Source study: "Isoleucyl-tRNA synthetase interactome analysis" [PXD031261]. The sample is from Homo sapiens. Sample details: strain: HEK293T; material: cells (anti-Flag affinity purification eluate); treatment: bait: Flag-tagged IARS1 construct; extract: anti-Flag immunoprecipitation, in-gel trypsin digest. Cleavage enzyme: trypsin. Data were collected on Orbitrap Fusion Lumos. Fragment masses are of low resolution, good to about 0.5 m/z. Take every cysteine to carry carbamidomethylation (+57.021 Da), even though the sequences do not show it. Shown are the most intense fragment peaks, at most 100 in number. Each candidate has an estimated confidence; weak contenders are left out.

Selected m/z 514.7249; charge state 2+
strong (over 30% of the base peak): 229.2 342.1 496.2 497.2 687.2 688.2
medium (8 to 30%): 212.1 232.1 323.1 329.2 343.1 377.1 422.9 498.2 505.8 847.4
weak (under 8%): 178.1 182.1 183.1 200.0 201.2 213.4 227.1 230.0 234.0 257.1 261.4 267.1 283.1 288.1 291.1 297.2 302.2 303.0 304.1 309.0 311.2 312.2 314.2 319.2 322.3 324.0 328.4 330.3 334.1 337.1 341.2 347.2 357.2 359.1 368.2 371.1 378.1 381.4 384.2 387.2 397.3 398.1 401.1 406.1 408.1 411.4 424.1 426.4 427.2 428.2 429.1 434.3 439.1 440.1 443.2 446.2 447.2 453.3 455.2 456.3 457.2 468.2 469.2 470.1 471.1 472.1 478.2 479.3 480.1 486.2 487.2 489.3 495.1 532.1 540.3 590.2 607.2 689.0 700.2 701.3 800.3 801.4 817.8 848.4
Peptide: VELPTCM[Oxidation]Y (99%)
PTMs: oxidation on M7 | Chemical formula: C44H69N9O15S2 | Monoisotopic mass: 1027.4355 Da | Matched intensity: 41% | Cleavages seen: 6 of 7 | From protein: Aminoacyl tRNA synthase complex-interacting multifunctional protein 2 (AIMP2, Q13155) | Location: 18-25 | Protein's organism: Homo sapiens | Residues whose order the peaks leave open: V1-E2
Annotation: [(182.1, "y1"), (201.2, "a2"), (212.1, "b2-NH3"), (229.2, "b2"), (314.2, "a3"), (329.2, "y2"), (342.1, "b3"), (505.8, "precursor-H2O++"), (540.3, "b5"), (590.2, "y4"), (687.2, "y5"), (688.2, "y5 13C"), (800.3, "y6"), (801.4, "y6 13C"), (847.4, "b7"), (848.4, "b7 13C")]